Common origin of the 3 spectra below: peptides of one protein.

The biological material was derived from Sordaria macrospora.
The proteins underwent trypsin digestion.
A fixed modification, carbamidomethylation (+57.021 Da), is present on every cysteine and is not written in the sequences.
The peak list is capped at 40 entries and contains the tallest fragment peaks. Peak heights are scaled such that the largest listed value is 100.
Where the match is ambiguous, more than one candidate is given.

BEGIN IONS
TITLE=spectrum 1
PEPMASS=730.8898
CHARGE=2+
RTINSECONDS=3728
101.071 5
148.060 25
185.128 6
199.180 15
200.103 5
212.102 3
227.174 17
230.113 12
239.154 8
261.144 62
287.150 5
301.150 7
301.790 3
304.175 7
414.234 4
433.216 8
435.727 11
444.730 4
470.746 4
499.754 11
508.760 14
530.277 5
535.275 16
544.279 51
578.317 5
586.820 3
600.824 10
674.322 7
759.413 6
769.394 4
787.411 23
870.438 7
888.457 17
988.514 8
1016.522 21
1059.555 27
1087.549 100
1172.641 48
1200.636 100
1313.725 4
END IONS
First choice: FREPGSLTQALLE 99%
Fragment annotation: b11 (1200.636), b10 (1087.549), y2 (261.144), b10^2+ (544.279), a11 (1172.641), a10 (1059.555), y1 (148.060), b7 (787.411), b9 (1016.522), b8 (888.457), internal LL (227.174), b10-H2O^2+ (535.275), internal LL-CO (199.180), b9^2+ (508.760), internal TQ (230.113), b9-H2O^2+ (499.754), b8-H2O^2+ (435.727), b11^2+ (600.824), b3 (433.216), a9 (988.514), b2 (304.175), b8-H2O (870.438), internal TQA (301.150), b6 (674.322), internal AL (185.128), a7 (759.413), b4 (530.277), b2-NH3 (287.150), imm(Q) (101.071), internal QA (200.103), b12 (1313.725), b8^2+ (444.730), b7-H2O (769.394), internal LTQA (414.234), internal TQ-H2O (212.102)

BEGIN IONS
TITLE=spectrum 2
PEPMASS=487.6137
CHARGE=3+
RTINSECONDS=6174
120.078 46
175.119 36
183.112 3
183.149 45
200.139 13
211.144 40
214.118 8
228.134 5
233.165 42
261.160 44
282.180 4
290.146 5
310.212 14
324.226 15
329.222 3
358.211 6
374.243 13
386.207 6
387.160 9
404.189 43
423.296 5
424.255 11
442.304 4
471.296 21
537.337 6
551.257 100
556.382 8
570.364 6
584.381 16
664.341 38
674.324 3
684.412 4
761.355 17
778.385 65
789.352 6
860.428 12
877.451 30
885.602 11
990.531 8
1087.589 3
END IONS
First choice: LFLPIVNLFNDR 99%
Fragment annotation: y4 (551.257), y6 (778.385), internal LP-CO (183.149), b2 (261.160), y3 (404.189), a2 (233.165), internal LP (211.144), y5 (664.341), y1 (175.119), y7 (877.451), b4 (471.296), y6-NH3 (761.355), b5 (584.381), internal LPI (324.226), internal PIV (310.212), internal NL-CO (200.139), b3 (374.243), y7-NH3 (860.428), internal PIVN (424.255), y3-NH3 (387.160), internal VN (214.118), y8 (990.531), a5 (556.382), internal FLP (358.211), internal PIVNL (537.337), y2 (290.146), internal NL (228.134), internal LPIV (423.296), internal PIVNLF (684.412), y9 (1087.589)

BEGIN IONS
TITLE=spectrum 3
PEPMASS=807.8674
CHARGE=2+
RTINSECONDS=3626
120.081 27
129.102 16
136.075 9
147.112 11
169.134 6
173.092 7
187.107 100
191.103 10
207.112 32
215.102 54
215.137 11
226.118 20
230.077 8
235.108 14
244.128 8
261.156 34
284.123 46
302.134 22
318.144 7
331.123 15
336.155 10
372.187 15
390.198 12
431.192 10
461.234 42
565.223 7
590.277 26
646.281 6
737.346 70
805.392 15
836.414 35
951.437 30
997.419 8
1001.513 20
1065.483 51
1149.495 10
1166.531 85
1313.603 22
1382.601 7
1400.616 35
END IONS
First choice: DVSFTNDVFEAENK 99%
Fragment annotation: a2 (187.107), y10 (1166.531), y6 (737.346), b2 (215.102), y9 (1065.483), b3-H2O (284.123), y4 (461.234), y7 (836.414), y2 (261.156), internal SF-CO (207.112), y8 (951.437), imm(F) (120.081), y5 (590.277), b3 (302.134), y11 (1313.603), y1-H2O (129.102), y3-H2O (372.187), internal TND (331.123), internal SF (235.108), y3 (390.198), y1 (147.112), b4-H2O (431.192), y10-NH3 (1149.495), internal SFT (336.155), internal ND (230.077), y2-NH3 (244.128), internal SFT-H2O (318.144), b6-H2O (646.281)

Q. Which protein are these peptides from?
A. Nudix hydrolase domain-containing protein (SMACR_00549, A0A8S8ZXD2).

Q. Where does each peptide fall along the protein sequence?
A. DVSFTNDVFEAENK (76-89), LFLPIVNLFNDR (139-150), FREPGSLTQALLE (151-163).

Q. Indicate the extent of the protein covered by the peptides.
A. The peptides include 39 of the 163 residues of the protein (24%).